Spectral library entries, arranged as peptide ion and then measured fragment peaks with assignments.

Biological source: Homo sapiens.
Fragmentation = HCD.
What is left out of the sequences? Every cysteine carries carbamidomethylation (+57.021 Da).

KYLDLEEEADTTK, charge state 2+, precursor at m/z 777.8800
<pre>
129.10,100% = y1-H2O
1263.61,78% = y11
1426.67,51% = y12
1150.52,51% = y10
1035.50,39% = y9
769.37,35% = precursor-NH3++
922.41,34% = y8
520.28,31% = b4
1427.66,29%
349.21,29% = y3
535.28,25% = y5
768.88,23% = precursor-H2O++
793.36,23% = y7
405.25,22% = b3
664.32,20% = y6
1206.57,19% = b10
248.16,19% = y2
247.15,16%
292.17,15% = b2
147.11,15% = y1
633.37,14% = b5
387.24,12% = b3-H2O
891.45,7% = b7
197.17,7%
1020.51,7% = b8
249.16,6%
1428.68,6%
1233.64,6%
120.08,6%
464.24,6% = y4
130.09,6% = y1-NH3
1245.60,6% = y11-H2O
275.14,5% = b2-NH3
762.40,5% = b6
136.08,5% = Imm-Y
392.19,5% = internal-YLD
1091.54,5% = b9
274.16,5% = b2-H2O
759.34,5%
1408.66,5% = b12
129.09,5%
262.14,4%
936.29,4%
1307.64,4%
253.10,4%
807.93,4%
798.11,3%
339.24,3%
503.26,3% = b4-NH3
474.27,3%
377.26,3% = a3
494.44,3%
605.36,3%
249.13,3%
277.12,3%
249.41,3%
291.26,3%
169.13,3%
212.14,2%
199.13,2%
156.21,2%
200.63,2%
122.08,2%
</pre>
Probability: 99%